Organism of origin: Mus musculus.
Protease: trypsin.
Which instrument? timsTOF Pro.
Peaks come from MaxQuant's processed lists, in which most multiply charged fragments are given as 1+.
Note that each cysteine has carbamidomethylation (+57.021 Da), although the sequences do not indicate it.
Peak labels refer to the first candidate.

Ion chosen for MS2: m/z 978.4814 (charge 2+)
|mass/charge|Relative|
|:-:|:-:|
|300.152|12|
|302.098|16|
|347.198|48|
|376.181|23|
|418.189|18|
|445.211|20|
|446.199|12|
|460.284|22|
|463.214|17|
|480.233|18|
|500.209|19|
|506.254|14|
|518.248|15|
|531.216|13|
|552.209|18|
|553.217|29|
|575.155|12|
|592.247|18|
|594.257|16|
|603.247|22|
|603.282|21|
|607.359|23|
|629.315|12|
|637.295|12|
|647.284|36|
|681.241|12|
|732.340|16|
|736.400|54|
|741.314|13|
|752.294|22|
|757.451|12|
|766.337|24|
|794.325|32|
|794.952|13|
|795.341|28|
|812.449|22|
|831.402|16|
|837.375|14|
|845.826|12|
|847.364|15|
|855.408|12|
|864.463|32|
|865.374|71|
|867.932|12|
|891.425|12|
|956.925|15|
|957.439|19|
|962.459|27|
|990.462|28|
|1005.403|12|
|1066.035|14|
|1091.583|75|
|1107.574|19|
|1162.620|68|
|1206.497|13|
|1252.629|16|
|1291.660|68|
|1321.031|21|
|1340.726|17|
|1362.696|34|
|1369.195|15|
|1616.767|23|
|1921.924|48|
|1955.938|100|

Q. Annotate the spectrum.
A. 347.198 [y3], 376.181 [b3], 445.211 [b4-H2O], 460.284 [y4], 463.214 [b4], 594.257 [b5], 607.359 [y5], 647.284 [b6-H2O], 736.400 [y6], 766.337 [a7], 794.325 [b7], 837.375 [a8], 847.364 [b8-H2O], 855.408 [y15-H2O^2], 864.463 [y7], 865.374 [b8], 1091.583 [y9], 1162.620 [y10], 1291.660 [y11], 1362.696 [y12], 1955.938 [precursor]

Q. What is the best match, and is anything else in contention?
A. {"LDFSMAEALNQEFLATR": 0.99}